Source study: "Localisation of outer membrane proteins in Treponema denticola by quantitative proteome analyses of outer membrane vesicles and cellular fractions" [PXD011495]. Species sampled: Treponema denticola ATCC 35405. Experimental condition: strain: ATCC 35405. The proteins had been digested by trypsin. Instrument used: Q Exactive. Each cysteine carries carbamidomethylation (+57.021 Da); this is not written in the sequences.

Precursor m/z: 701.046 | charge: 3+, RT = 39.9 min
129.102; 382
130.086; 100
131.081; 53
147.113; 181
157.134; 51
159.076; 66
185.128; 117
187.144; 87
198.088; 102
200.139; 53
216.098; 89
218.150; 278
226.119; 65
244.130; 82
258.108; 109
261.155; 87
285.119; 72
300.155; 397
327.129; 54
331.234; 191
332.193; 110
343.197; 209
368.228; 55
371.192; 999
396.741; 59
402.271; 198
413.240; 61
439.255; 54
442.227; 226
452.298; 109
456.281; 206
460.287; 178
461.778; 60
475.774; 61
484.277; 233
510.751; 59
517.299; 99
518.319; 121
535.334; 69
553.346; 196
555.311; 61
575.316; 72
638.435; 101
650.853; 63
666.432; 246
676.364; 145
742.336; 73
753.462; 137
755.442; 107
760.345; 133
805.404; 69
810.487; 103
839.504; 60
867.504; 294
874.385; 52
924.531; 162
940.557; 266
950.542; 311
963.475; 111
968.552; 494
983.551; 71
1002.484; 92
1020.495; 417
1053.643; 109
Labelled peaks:
y1-18 129.102
y1-17 130.086
y2^2 131.081
y1 147.113
GGT-18 internal 198.088
GGT internal 216.098
y2-17 244.130
y2 261.155
y3 332.193
b7-18^2 368.228
b8-18^2 396.741
b4 452.298
y4 460.287
b10-18^2 475.774
y10^2 510.751
b5-18 535.334
b5 553.346
y5 575.316
a6 638.435
b6 666.432
y6 676.364
b7 753.462
y7 805.404
b8 810.487
a9 839.504
b9 867.504
a10 940.557
b10-18 950.542
y9 963.475
b10 968.552
y10-18 1002.484
y10 1020.495
Call: RPVVTISGGTIGGTETDKANK (confidence 0.99)
Elemental formula: C88H153N27O32
Theoretical neutral mass: 2100.1175 Da
Share of listed intensity explained: 50%
Backbone bonds with an ion: 16 of 20
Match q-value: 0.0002
Source protein: Lipoprotein, putative (TDE_1246, Q73NA9)
Protein's organism: Treponema denticola
Order taken from the database: R1-V4, G13-T14